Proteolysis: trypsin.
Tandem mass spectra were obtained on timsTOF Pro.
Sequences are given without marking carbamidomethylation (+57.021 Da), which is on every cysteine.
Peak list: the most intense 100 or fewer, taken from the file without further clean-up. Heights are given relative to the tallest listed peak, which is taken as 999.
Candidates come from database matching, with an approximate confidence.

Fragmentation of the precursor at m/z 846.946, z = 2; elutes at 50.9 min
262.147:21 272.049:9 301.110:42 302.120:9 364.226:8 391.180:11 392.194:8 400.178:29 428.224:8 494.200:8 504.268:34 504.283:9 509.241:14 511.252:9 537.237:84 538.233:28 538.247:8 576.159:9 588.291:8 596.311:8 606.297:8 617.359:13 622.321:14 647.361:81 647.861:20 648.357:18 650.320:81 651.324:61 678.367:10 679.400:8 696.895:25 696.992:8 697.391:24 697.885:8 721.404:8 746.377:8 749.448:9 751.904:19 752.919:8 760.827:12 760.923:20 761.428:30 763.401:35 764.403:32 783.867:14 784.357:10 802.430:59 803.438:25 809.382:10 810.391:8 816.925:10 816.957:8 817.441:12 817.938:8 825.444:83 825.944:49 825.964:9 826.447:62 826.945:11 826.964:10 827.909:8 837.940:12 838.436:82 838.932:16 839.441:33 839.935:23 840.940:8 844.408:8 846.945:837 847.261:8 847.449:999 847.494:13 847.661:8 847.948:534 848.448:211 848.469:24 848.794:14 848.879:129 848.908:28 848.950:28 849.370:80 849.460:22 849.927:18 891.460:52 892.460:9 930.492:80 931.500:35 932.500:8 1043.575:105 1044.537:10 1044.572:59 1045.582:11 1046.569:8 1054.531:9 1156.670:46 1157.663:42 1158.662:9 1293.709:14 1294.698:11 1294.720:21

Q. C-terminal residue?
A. Arginine, i.e. R.

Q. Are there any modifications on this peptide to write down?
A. Yes, the following: carbamylation on the N-terminus.

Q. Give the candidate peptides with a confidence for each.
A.
- (carb)-EQVHLIQNAIIESR, 90%

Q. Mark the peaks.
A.
precursor(2+) M+1 847.449
precursor(2+) 846.945
precursor(2+) M+2 847.948
precursor(2+) M+3 848.448
y9 1043.575
b4 537.237
precursor-NH3(2+) 838.436
y11(2+) 647.361
b5 650.320
y8 930.492
b5 M+1 651.324
y9 M+1 1044.572
y7 802.430
b7 891.460
y10 1156.670
y10 M+1 1157.663
b2 301.110
b6 763.401
y8 M+1 931.500
y4 504.268
b6 M+1 764.403
y13(2+) M+1 761.428
b3 400.178
y7 M+1 803.438
y12(2+) 696.895
y12(2+) M+1 697.391
y11 M+1 1294.720
y2 262.147
y13(2+) 760.923
y11(2+) M+1 647.861
y11(2+) M+2 648.357
precursor-NH3(2+) M+1 838.932
y11 1293.709
a5 622.321
a4 509.241
y5 617.359
precursor-H2O(2+) 837.940
y9 M+2 1045.582
y10 M+2 1158.662
b7 M+1 892.460
y8 M+2 932.500
b6-NH3 746.377

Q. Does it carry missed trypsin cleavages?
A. None.

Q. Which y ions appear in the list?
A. y2, y4, y5, y7, y8, y9, y10, y11, y12 and y13.

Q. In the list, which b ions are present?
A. b2, b3, b4, b5, b6 and b7.

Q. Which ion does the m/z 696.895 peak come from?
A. The ion at m/z 696.895 is y12(2+), corresponding to the last 12 residues (VHLIQNAIIESR), charge 2+.